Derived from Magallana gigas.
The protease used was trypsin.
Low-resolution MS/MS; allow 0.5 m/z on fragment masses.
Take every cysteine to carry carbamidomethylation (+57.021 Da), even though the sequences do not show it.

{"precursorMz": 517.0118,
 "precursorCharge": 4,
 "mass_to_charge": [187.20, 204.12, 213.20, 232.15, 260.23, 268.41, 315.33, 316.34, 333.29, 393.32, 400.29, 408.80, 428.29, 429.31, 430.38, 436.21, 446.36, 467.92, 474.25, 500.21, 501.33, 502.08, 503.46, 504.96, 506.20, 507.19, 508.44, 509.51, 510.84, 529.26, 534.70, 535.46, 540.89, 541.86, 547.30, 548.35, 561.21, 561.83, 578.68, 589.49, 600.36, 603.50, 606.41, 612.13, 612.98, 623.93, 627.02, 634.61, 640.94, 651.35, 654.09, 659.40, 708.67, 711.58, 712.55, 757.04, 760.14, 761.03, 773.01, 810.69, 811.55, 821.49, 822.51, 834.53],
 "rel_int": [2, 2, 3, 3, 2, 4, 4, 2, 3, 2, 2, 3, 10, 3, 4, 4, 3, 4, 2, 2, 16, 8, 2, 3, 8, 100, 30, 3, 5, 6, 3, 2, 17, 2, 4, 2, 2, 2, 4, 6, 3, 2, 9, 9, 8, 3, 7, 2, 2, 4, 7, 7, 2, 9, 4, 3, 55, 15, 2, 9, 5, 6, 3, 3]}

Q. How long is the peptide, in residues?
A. The peptide has 17 residues.

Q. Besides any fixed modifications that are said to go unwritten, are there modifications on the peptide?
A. No, nothing to report.

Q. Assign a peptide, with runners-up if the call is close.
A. CATITPDEERVEEFKLK
Estimated probability: 99%

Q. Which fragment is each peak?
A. {"232.15": "b2", "260.23": "y2", "428.29": "b4-H2O", "429.31": "b4-H2O M+1", "507.19": "y12 3+", "529.26": "b5-H2O", "540.89": "y13 3+", "547.30": "b5", "548.35": "b5 M+1", "589.49": "y9 2+", "612.13": "y15 3+", "711.58": "y11 2+", "760.14": "y12 2+", "810.69": "y13 2+"}

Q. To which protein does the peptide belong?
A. Isocitrate dehydrogenase [NADP] (Q5QGY7), residues 115 to 131 (shared; other genes: 5).